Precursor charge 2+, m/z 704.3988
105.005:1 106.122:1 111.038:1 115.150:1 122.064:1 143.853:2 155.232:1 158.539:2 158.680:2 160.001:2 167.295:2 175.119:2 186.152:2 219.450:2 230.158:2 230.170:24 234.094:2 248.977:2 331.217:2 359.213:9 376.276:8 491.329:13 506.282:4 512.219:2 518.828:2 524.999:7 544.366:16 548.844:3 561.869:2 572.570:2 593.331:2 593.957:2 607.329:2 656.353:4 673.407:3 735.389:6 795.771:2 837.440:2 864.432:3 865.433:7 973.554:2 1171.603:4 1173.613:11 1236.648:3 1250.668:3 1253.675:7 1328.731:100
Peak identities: tag ion at 230.170; y3 at 544.366; b1 at 359.213; y1 at 376.276; b4 at 735.389; b2 at 506.282; b5 at 864.432; y4 at 673.407; a1 at 331.217; b3 at 607.329
Peptide candidates:
1. (tmt)-EFTQEPAK(tmt) | firm, 99%
Monoisotopic mass: 1406.7811 Da; Error: +1.4 ppm; Bonds covered: 6 of 7; Organism: Canis lupus; Observed mass: 1406.783 Da; Residues whose order the peaks leave open: P6-A7

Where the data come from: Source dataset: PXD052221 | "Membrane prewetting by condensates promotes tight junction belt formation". The sample is from Canis lupus familiaris. Conditions of this sample: strain: MDCK-II. Proteins were subjected to digestion with trypsin. MS/MS acquired on Orbitrap Fusion Lumos.